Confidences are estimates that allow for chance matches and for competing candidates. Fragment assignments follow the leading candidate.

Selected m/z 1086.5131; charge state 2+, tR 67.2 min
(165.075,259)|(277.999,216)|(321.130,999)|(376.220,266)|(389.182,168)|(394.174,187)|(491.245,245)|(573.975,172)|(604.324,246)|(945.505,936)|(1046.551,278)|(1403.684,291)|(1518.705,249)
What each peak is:
ion	m/z
y4	376.220
b3-18	394.174
y5	491.245
y6	604.324
y9	945.505
y10	1046.551
y14	1403.684
y15	1518.705
Possible identities:
#1 YTFELDGNDATPMIIDGATK: fairly high, 90%
Modifications: none
Calculated mass: 2171.0093 Da
Explained intensity: 60%
Backbone bonds with an ion: 7 of 19
From protein: Vacuolar morphogenesis protein 6 (VAM6, Q07468)
Protein positions: 266-285
Order not fixed by the main ion series: Y1-L5, G7-A10, P12-I14, G17-K20

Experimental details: Sampled organism(s): Saccharomyces cerevisiae. Conditions of this sample: strain: BY4741; material: cells; genotype: NAT3-protein A tagged; treatment: bait Nat3p (NatB); extract: IgG affinity purification of translating ribosomes (sel-TRAP). Digested with trypsin. For these measurements the instrument was Q Exactive and fragmentation was done by HCD.